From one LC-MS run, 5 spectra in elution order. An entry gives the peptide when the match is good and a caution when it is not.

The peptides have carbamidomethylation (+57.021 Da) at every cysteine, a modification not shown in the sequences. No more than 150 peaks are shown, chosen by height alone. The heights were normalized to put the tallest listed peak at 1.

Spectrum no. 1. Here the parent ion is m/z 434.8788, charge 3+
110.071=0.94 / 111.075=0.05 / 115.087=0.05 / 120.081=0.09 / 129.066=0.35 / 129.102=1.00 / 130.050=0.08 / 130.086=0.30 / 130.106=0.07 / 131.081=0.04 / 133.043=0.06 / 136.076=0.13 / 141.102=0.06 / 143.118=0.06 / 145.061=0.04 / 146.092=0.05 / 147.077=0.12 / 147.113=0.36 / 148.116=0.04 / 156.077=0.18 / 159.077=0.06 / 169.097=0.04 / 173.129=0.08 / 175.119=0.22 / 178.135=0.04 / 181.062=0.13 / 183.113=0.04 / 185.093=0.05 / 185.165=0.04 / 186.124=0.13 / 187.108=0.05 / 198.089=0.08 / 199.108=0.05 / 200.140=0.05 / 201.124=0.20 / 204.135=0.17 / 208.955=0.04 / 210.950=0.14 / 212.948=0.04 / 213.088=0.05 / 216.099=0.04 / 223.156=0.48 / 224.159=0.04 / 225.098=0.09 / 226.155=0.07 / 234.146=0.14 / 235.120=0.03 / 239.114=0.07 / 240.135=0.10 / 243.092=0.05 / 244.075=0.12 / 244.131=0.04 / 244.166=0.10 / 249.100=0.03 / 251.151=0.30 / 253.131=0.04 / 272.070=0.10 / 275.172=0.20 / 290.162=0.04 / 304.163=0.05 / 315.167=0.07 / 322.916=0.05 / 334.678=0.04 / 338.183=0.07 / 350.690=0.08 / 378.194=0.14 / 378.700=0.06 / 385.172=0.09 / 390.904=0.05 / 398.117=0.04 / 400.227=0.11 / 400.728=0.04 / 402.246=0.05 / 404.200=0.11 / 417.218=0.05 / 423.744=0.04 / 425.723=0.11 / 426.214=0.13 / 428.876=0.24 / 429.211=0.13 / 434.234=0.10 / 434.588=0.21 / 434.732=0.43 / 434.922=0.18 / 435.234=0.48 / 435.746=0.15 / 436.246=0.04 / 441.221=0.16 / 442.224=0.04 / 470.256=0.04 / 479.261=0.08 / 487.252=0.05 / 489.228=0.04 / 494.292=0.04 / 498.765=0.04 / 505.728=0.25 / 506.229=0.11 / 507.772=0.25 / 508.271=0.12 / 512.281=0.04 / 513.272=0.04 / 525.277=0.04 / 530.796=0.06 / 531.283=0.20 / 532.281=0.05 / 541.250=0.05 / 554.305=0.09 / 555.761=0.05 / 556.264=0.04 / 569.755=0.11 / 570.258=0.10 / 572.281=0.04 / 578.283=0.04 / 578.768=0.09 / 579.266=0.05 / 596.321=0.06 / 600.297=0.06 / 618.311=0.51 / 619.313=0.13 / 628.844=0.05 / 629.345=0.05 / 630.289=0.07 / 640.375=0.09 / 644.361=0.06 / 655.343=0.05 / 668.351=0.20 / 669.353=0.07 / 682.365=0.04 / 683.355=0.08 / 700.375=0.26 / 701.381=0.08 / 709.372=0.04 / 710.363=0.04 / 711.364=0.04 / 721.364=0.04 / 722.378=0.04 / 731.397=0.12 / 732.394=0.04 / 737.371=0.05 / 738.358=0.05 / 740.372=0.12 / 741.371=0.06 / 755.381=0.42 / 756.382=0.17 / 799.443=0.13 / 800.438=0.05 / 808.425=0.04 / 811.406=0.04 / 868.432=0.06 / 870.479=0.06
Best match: QCGSAVGRPDAGK - very high
Calculated mass: 1301.6146 Da | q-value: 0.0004 | Taxon: Danio rerio
Peak labels: 129.102 y1-H2O; 130.086 y1-NH3; 130.106 y1-H2O iso1; 133.043 Imm-C(cam); 147.113 y1; 148.116 y1 iso1; 186.124 y2-H2O; 187.108 y2-NH3; 198.089 internal-GSA-H2O; 204.135 y2; 216.099 internal-GSA; 244.131 y5++; 272.070 b2-NH3; 275.172 y3; 315.167 internal-GSAV; 350.690 y7++; 400.227 y8++; 400.728 y8++ iso1; 426.214 internal-GRPD; 428.876 prec-H2O+++; 429.211 prec-H2O+++ iso1; 470.256 y10-H2O++; 479.261 y10++; 487.252 y5; 498.765 y11-H2O++; 505.728 b10-H2O++; 506.229 b10-H2O++ iso1; 507.772 y11++; 508.271 y11++ iso1; 541.250 b11-H2O++; 569.755 b12-H2O++; 570.258 b12-H2O++ iso1; 578.768 b12++; 579.266 b12++ iso1; 682.365 y7-H2O; 683.355 y7-NH3; 700.375 y7; 701.381 y7 iso1; 799.443 y8; 870.479 y9

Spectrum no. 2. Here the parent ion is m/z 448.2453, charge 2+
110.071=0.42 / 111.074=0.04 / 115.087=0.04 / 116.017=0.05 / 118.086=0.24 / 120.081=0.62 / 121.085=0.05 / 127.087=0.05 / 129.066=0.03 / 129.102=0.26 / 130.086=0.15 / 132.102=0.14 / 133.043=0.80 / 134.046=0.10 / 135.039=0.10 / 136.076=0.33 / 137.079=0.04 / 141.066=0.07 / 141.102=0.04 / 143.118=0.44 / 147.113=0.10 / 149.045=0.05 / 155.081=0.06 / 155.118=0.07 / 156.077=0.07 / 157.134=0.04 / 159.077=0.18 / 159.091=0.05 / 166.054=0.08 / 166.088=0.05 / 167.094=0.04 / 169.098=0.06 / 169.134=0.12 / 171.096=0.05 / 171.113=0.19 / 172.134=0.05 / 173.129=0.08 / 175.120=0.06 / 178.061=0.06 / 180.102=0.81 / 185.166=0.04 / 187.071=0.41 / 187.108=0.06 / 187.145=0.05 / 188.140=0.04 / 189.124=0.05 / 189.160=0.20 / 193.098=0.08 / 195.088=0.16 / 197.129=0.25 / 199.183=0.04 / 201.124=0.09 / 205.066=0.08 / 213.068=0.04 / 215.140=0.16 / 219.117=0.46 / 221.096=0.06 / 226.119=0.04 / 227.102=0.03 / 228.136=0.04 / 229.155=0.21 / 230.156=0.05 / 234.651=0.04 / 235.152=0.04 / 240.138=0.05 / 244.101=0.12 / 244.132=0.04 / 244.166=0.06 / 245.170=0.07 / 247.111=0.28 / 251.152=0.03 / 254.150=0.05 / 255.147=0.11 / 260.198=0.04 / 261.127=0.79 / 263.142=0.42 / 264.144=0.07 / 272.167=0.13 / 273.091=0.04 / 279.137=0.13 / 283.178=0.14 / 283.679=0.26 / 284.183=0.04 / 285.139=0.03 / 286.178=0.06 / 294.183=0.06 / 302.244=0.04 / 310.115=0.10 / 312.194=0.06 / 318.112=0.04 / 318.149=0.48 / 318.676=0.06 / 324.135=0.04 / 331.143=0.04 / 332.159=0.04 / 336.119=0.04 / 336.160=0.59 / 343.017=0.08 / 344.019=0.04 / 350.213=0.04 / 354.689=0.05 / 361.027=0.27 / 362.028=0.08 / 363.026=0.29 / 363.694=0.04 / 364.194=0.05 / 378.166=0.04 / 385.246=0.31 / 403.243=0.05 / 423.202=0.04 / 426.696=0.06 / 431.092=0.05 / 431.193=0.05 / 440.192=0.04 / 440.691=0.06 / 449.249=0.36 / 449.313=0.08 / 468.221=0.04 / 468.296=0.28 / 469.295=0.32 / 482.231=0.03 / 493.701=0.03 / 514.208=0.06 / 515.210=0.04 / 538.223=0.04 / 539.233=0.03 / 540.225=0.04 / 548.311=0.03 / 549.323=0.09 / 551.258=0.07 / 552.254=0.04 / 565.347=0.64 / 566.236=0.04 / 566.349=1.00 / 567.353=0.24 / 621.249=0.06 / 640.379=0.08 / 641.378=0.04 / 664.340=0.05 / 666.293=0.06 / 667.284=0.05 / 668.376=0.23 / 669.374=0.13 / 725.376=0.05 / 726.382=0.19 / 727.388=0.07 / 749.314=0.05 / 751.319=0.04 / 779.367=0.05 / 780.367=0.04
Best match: GLCPPVPR - moderate
Peak labels: 133.043 Imm-C(cam); 134.046 Imm-C(cam) iso1; 143.118 a2; 171.113 b2; 175.120 y1; 234.651 y4++; 255.147 y2-NH3; 283.178 y5++; 331.143 b3; 468.296 y4; 565.347 y5; 725.376 y6

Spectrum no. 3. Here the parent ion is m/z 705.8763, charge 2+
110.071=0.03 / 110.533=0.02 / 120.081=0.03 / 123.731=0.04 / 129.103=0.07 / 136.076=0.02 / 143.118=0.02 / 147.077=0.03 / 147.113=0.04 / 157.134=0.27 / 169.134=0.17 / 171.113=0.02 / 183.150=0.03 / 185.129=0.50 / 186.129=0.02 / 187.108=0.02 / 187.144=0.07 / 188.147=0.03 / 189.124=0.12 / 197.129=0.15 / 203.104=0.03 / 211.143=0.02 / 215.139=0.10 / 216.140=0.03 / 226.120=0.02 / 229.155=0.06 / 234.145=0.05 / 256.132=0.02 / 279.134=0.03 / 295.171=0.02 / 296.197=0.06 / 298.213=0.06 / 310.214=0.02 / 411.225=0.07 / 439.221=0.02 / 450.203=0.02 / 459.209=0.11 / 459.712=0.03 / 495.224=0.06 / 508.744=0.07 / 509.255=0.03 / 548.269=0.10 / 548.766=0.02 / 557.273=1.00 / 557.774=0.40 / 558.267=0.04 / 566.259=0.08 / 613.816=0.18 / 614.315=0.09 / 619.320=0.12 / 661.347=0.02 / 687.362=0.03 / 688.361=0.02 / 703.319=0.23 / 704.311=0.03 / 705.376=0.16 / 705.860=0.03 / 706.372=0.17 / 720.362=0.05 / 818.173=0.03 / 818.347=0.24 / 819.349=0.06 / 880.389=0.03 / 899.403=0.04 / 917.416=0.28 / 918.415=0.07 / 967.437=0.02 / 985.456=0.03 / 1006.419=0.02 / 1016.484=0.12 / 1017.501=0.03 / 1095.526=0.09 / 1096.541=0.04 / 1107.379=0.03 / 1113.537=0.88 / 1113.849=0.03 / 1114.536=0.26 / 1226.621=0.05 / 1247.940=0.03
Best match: ALLPVVDHATCSK - very high
Calculated mass: 1409.7337 Da | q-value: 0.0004 | Taxon: Danio rerio
Peak labels: 110.071 Imm-H; 129.103 y1-H2O; 147.113 y1; 157.134 a2; 169.134 internal-PV-CO; 183.150 internal-LP-CO; 185.129 b2; 197.129 internal-PV; 211.143 internal-LP; 234.145 y2; 296.197 internal-PVV; 298.213 b3; 310.214 internal-LPV; 411.225 internal-PVVD; 450.203 y8-H2O++; 459.209 y8++; 459.712 y8++ iso1; 495.224 y4; 508.744 y9++; 548.269 y10-H2O++; 548.766 y10-H2O++ iso1; 557.273 y10++; 557.774 y10++ iso1; 566.259 y5; 613.816 y11++; 614.315 y11++ iso1; 619.320 internal-PVVDHA; 661.347 y12-H2O++; 703.319 y6; 818.347 y7; 819.349 y7 iso1; 899.403 y8-H2O; 917.416 y8; 918.415 y8 iso1; 1016.484 y9; 1095.526 y10-H2O; 1113.537 y10; 1114.536 y10 iso1; 1226.621 y11

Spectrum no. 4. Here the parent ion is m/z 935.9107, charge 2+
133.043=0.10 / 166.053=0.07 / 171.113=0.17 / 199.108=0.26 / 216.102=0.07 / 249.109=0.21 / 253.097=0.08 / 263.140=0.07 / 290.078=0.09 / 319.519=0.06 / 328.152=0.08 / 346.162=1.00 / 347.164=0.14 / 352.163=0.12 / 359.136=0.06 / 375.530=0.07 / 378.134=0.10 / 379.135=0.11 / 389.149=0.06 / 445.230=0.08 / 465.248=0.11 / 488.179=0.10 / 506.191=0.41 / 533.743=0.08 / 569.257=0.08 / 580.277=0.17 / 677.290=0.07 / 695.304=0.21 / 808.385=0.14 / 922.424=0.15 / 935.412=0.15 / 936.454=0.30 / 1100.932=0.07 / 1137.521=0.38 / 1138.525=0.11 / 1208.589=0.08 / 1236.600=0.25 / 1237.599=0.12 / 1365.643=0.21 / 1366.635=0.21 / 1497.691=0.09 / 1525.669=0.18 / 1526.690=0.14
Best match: HDVIDDINSGAVECPTE - very high
Calculated mass: 1869.8051 Da | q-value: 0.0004 | Taxon: Danio rerio
Peak labels: 133.043 Imm-C(cam); 171.113 internal-AV; 199.108 internal-PT; 249.109 y2; 253.097 b2; 328.152 y3-H2O; 346.162 y3; 347.164 y3 iso1; 352.163 b3; 389.149 internal-VEC; 465.248 b4; 488.179 y4-H2O; 506.191 y4; 533.743 b10++; 569.257 b11++; 580.277 b5; 677.290 b6-H2O; 695.304 b6; 808.385 b7; 922.424 b8; 1137.521 b11; 1138.525 b11 iso1; 1208.589 a12; 1236.600 b12; 1237.599 b12 iso1; 1365.643 b13; 1366.635 b13 iso1; 1525.669 b14

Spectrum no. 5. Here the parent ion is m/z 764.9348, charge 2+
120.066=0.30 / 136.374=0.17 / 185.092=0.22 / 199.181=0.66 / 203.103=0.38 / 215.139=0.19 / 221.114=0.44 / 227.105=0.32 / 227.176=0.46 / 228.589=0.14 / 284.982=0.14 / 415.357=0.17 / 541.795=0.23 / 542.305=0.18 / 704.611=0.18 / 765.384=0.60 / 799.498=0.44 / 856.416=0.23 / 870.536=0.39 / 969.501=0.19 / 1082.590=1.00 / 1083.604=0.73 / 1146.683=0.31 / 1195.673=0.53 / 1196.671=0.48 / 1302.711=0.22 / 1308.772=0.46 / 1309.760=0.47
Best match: IIVDELRQDIITT - high
Calculated mass: 1527.8508 Da | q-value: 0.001 | Taxon: Danio rerio
Peak labels: 120.066 y1; 199.181 a2; 203.103 y2-H2O; 215.139 internal-IT; 221.114 y2; 227.176 b2; 541.795 b9++; 1082.590 b9; 1195.673 b10; 1196.671 b10 iso1; 1302.711 y11; 1308.772 b11

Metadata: Sample source (organism): Danio rerio. Conditions of this sample: material: gut; genotype: wild type. Protease: trypsin. Mass spectrometer: Orbitrap Exploris 480. Fragmentation method: HCD.